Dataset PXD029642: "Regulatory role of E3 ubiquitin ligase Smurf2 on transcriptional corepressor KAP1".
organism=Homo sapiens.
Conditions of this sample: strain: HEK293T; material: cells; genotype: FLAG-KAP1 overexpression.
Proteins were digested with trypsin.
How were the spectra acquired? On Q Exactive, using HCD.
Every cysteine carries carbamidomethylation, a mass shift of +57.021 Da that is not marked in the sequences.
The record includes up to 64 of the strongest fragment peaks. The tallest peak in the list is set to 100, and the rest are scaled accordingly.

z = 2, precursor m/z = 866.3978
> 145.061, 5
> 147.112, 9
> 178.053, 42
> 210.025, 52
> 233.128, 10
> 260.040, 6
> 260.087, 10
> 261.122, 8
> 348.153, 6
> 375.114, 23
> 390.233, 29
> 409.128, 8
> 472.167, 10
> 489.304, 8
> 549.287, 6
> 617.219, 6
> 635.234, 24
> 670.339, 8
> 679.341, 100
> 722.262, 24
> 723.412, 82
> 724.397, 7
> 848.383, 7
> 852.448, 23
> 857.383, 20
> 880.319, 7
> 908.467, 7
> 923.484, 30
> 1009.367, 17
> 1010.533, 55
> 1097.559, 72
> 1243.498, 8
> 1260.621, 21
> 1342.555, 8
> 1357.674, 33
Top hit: SGDDPYSSAEPHVSGVK (confident, 99%)
Formula: C73H110N20O29; Error: +3.6 ppm; Backbone bonds with an ion: 12 of 16; Source protein: Transcription intermediary factor 1-beta (TRIM28, Q13263); Protein positions: 453-469; Neutral mass: 1730.781 Da; Peptide ends: one end was not made by the enzyme
Explained peaks: y13²⁺ (679.341) | y7 (723.412) | y11 (1097.559) | y10 (1010.533) | y13 (1357.674) | y9 (923.484) | y4 (390.233) | b6 (635.234) | b7 (722.262) | b4 (375.114) | y8 (852.448) | y12 (1260.621) | p-H2O²⁺ (857.383) | b10 (1009.367) | internal PY-CO (233.128) | b3 (260.087) | b5 (472.167) | y1 (147.112) | internal PY (261.122) | y5 (489.304) | b12 (1243.498) | b13 (1342.555) | y13-H2O²⁺ (670.339) | b9 (880.319) | internal PYS (348.153) | b6-H2O (617.219) | y11²⁺ (549.287) | b2 (145.061)